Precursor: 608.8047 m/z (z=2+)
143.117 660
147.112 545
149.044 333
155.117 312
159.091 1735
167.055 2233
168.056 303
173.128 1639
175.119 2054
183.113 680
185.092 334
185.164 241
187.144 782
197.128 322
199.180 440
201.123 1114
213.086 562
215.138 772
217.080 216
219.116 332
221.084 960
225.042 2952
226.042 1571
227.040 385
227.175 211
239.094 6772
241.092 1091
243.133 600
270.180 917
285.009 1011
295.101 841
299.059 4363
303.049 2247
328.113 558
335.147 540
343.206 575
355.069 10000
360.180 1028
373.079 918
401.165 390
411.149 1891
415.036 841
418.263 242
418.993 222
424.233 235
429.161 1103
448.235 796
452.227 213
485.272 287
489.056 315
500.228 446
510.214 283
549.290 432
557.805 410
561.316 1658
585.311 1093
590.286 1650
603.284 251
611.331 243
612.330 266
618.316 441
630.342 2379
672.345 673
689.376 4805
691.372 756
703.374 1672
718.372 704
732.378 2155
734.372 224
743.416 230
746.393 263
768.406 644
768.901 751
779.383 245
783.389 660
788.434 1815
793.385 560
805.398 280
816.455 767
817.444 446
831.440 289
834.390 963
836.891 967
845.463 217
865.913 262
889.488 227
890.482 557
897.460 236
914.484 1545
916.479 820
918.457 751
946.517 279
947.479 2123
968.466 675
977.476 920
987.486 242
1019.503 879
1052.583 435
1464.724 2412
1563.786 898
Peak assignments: 175.119 y1+; 335.147 y2+; 448.235 y3+; 561.316 y4+; 689.376 y5+; 788.434 y6+; 889.488 y7+; 213.086 b2+; 328.113 b3+; 429.161 b4+; 672.345 y5-NH3+; 987.486 y8-NH3+; 411.149 b4-H2O+; 510.214 b5-H2O+; 185.092 a2+; 401.165 a4+
Best candidate: [Delta:H(2)C(2)]-EGDTVQLLC[Carbamidomethyl]R
Assignment confidence: high
Monoisotopic mass: 1215.5918 Da
Precursor mass error: +2.5 ppm
Explained intensity: 17%
Backbone bonds with an ion: 8 of 9
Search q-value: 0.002
Taxon: Homo sapiens
Measured neutral mass: 1215.595 Da
Residues whose order the peaks leave open: E1-G2

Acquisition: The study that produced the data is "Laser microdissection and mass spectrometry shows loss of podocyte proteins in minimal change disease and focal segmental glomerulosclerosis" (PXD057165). Organism(s): Homo sapiens. Recorded for this sample: material: kidney glomeruli (laser-microdissected, FFPE biopsy); clinical group: membranous nephropathy. Digestion of the proteins employed trypsin. Instrument of acquisition: Q Exactive.